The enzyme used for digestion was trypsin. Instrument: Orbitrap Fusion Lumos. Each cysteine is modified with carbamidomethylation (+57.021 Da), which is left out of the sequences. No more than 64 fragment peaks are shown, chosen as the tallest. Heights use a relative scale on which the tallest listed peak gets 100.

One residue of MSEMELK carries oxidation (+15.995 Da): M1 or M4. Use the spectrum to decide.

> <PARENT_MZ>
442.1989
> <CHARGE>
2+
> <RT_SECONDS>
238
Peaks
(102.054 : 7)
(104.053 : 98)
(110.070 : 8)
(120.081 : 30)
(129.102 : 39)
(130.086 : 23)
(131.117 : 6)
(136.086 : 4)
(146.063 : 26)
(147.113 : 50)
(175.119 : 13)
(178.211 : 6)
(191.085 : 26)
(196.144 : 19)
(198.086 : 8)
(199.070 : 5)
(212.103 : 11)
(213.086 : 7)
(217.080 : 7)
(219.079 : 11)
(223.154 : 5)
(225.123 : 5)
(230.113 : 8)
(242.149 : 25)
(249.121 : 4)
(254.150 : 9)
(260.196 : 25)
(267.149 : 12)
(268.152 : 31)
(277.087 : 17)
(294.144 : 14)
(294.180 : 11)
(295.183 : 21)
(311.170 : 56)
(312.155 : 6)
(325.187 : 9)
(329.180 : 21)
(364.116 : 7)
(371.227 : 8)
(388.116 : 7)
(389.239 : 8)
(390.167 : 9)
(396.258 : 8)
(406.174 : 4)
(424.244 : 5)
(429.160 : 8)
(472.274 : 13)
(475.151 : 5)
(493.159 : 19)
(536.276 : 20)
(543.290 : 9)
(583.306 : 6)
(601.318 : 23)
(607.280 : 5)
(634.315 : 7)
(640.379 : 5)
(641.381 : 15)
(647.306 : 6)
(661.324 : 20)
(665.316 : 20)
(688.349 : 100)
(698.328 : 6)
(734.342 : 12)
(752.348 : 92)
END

M4 fits y_4 at 536.276, y_5 at 665.316 and y_6 at 752.348; the alternative, M1, fails to. The modified site is M4, giving MSEM[+15.9949]ELK.

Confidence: very strong, 99%
Peak annotations: 102.054 = Imm-E, 104.053 = Imm-M, 129.102 = y_1-H2O, 130.086 = y_1-NH3, 147.113 = y_1, 191.085 = a_2, 219.079 = b_2, 260.196 = y_2, 364.116 = int(SEM[+15.9949]), 371.227 = y_3-H2O, 389.239 = y_3, 390.167 = int(M[+15.9949]EL), 472.274 = y_4-CH4SO, 493.159 = int(SEM[+15.9949]E), 536.276 = y_4, 601.318 = y_5-CH4SO, 647.306 = y_5-H2O, 665.316 = y_5, 688.349 = y_6-CH4SO, 734.342 = y_6-H2O, 752.348 = y_6